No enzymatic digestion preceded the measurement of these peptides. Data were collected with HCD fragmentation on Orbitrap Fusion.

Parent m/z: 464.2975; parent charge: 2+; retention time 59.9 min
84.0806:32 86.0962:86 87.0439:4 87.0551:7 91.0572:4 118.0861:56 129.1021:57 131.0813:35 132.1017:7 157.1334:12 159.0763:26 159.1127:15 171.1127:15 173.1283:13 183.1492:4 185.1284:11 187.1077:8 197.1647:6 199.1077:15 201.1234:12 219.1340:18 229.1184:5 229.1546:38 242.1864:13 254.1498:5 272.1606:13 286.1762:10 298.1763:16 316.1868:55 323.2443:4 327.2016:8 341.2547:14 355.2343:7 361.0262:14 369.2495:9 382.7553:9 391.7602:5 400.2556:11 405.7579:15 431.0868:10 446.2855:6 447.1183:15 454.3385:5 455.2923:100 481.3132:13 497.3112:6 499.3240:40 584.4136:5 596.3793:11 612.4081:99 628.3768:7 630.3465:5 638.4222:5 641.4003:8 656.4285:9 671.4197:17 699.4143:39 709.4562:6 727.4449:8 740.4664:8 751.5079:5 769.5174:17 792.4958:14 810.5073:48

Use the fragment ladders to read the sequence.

From precursor m/z 464.2975 and charge 2+, the neutral mass comes to 926.580 Da.

y series, C-terminal end first, starting from the mass of water plus a proton (19.018):
y1 118.0861: +99.0683 = V
y2 219.1340: +101.0479 = T
y3 316.1868: +97.0528 = P
y 656.4285: +340.2417 = an unassigned stretch
y 769.5174: +113.0889 = L/I
Delta mass, final y ion to intact peptide (MH+): 158.07 = a gap that fits A + S, or G + T (order open)

b ladder as read from the N-terminus, with a proton (1.007) as the base:
b2 159.0763: +158.0690 = a gap that fits A + S, or G + T (order open)
b3 272.1606: +113.0843 = L/I
b4 400.2556: +128.0950 = K
b5 499.3240: +99.0684 = V
b6 612.4081: +113.0841 = L/I
b7 709.4562: +97.0481 = P
b8 810.5073: +101.0511 = T
Last b ion to whole peptide (MH+, less water): 99.07 = V

So far the sequence reads {158.0690}LKVLPTV, with masses in place of the unread parts. Each L may be isoleucine.

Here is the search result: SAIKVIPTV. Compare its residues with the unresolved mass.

SA accounts for the 158.0690 gap (calc. 158.069).
Its calculated mass is 926.580 Da, and the precursor gives 926.580.

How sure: very high, 99%
Annotated peaks: 84.0806 K-17 immonium | 86.0962 L/I immonium | 118.0861 y1 | 131.0813 a2 | 157.1334 internal AI-28 | 159.0763 b2 | 171.1127 internal PT-28 | 185.1284 internal AI | 199.1077 internal PT | 201.1234 y2-18 | 219.1340 y2 | 242.1864 internal IK | 254.1498 b3-18 | 272.1606 b3 | 298.1763 y3-18 | 316.1868 y3 | 341.2547 internal IKV | 355.2343 b7^2 | 400.2556 b4 | 405.7579 b8^2 | 454.3385 internal IKVI | 455.2923 p-18^2 | 481.3132 b5-18 | 499.3240 b5 | 584.4136 a6 | 612.4081 b6 | 638.4222 y6-18 | 656.4285 y6 | 709.4562 b7 | 751.5079 y7-18 | 769.5174 y7 | 792.4958 b8-18 | 810.5073 b8